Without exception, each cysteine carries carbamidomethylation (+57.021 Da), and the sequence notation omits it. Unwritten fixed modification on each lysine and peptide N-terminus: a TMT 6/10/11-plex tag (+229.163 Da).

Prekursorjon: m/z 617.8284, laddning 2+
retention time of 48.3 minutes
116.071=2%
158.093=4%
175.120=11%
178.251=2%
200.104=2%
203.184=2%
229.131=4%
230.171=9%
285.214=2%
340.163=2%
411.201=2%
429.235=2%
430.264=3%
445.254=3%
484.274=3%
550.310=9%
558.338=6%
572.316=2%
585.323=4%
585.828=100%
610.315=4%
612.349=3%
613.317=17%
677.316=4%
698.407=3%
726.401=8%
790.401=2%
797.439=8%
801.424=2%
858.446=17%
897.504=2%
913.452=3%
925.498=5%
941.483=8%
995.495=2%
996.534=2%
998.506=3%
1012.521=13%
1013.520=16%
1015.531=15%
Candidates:
1. M(+15.99)GNEIAQAR 99%
Elemental formula: C47[13C]4H88N15[15N]O17S; Mass error: +6.8 ppm; Matched intensity: 66%; Bonds covered: 5 of 8; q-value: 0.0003; Taxon: Desulfitobacterium hafniense; Order not fixed by the main ion series: N3-E4, A6-A8
Ions assigned:
158.093 → y1-NH3
175.120 → y1
229.131 → y2-NH3
230.171 → cleaved tag
445.254 → y4
484.274 → b3-CH4SO
558.338 → y5
585.828 → p-CH4SO++
613.317 → b4-CH4SO
677.316 → b4
726.401 → b5-CH4SO
790.401 → b5
797.439 → b6-CH4SO
801.424 → y7
858.446 → y8
925.498 → b7-CH4SO
996.534 → b8-CH4SO

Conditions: The sample was sourced from Desulfitobacterium hafniense DCB-2. Sample details: strain: DCB-2; material: cells; extract: OFF-Gel peptide fraction; fraction: 08. Proteolytic enzyme: trypsin. Fragment spectra were generated by HCD and measured on Orbitrap Fusion Lumos.